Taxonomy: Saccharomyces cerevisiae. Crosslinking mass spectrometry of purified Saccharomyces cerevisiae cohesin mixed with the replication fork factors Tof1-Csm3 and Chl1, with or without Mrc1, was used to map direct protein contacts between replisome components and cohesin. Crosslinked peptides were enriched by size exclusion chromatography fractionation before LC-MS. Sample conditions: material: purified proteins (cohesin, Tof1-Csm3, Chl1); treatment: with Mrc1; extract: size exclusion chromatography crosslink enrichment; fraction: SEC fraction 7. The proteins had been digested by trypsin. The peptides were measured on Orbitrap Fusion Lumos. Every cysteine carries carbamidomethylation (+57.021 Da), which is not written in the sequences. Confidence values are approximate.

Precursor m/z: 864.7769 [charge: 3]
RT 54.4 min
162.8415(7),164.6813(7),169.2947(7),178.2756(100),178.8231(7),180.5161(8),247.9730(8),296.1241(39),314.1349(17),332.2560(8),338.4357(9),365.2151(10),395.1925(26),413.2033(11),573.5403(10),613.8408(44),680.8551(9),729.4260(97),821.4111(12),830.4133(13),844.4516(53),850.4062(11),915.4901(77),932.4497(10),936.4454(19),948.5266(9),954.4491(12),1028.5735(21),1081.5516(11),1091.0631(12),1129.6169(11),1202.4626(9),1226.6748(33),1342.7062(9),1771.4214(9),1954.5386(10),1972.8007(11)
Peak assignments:
729.4260	y7
365.2151	y7^2
844.4516	y8 +D
915.4901	y9 +A
1028.5735	y10 +I
1129.6169	y11 +T
1226.6748	y12 +P
613.8408	y12^2
314.1349	b3 +DPT
413.2033	b4 +V
1081.5516	y22-H2O^2
296.1241	b3-H2O
395.1925	b4-H2O
Possible sequences:
* DPTVPNGLDGSVVDPTIADPTAITAR [good, 90%]
Mods: none
Formula: C111H182N30O41
Mass error: +0.4 ppm
Bond coverage: 8 of 25
Taxon: Saccharomyces cerevisiae
Neutral mass: 2591.309 Da
Stretches of unproven order: D1-T3, P5-D14, P20-R26